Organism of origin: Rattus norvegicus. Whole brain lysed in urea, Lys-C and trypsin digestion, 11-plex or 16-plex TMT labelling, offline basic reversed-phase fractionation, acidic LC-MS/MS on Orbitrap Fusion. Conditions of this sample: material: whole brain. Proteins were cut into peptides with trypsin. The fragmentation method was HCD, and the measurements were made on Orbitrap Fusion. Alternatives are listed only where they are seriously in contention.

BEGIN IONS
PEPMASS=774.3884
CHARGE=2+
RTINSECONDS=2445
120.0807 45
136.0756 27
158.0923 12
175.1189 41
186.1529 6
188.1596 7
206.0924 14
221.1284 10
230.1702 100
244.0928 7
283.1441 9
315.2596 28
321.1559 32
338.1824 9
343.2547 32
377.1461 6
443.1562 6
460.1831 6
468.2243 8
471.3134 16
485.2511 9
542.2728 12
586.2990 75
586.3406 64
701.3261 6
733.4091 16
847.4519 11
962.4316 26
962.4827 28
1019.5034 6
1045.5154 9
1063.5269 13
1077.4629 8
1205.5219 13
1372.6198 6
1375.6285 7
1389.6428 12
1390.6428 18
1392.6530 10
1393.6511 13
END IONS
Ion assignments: 175.1189 = y1 +R, 338.1824 = y2 +Y, 485.2511 = y3 +F, 586.2990 = y4 +T, 701.3261 = y5 +D, 962.4316 = y7 +FN, 1077.4629 = y8 +D, 1205.5219 = y9 +Q, 343.2547 = b1 +[+229.1629]-I, 471.3134 = b2 +Q, 586.3406 = b3 +D, 733.4091 = b4 +F, 847.4519 = b5 +N, 962.4827 = b6 +D, 1063.5269 = b7 +T, 158.0923 = y1-17, 321.1559 = y2-17, 468.2243 = y3-17, 1045.5154 = b7-18, 315.2596 = a1, 244.0928 = internal-QD, 377.1461 = internal-DFN, 120.0807 = Imm-F, 136.0756 = Imm-Y, 230.1702 = tag ion
Best match: [+229.1629]-IQDFNDTFYR, 0.99
PTMs: a TMT 6/10/11-plex tag on the N-terminus | Molecular formula: C68[13C]4H103N16[15N]O21 | Matched intensity: 82% | Bond coverage: 9 of 9 | Species: Rattus norvegicus | Order not shown by the fragments: none